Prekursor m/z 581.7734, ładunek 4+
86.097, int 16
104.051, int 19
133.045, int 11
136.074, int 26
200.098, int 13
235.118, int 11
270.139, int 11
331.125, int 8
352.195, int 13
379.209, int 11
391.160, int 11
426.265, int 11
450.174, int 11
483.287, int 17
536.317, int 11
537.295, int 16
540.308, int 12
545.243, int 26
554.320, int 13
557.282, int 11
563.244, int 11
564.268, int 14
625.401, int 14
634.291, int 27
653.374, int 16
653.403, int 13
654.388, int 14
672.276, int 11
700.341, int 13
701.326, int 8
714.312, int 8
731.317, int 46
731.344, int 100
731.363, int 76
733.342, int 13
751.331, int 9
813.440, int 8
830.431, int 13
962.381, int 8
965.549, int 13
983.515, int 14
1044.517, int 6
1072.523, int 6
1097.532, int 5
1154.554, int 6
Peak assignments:
* 563.24 = y4
* 634.29 = y5
* 731.34 = y6
* 830.43 = y7
* 200.10 = b2
* 483.29 = b5
* 554.32 = b6
* 653.40 = b7
* 983.52 = b10
* 545.24 = y4-18
* 714.31 = y6-17
* 352.20 = b4-18
* 536.32 = b6-18
* 537.30 = b6-17
* 1097.53 = b11-17
* 1154.55 = b12-17
* 625.40 = a7
* 86.10 = imm(L/I)
* 104.05 = imm(M)
* 136.07 = imm(Y)
Call: QAGLLAVMAQMGC(+57.02)YVPAEVC(+57.02)R (90%)
PTMs: carbamidomethylation on C13 and carbamidomethylation on C20 | Theoretical neutral mass: 2323.0945 Da | Precursor error: -12.9 ppm | Share of listed intensity explained: 51% | Source protein: DNA mismatch repair protein Msh6 (MSH6, P52701) | Location: 1146-1166 | Protein's organism: Homo sapiens | Observed mass: 2323.064 Da

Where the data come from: Sampled organism(s): Homo sapiens. Recorded for this sample: strain: 201B7 induced pluripotent stem cell line (passage 32); material: cell lysate tryptic digest. Digestion: trypsin. These spectra were measured on TripleTOF 5600.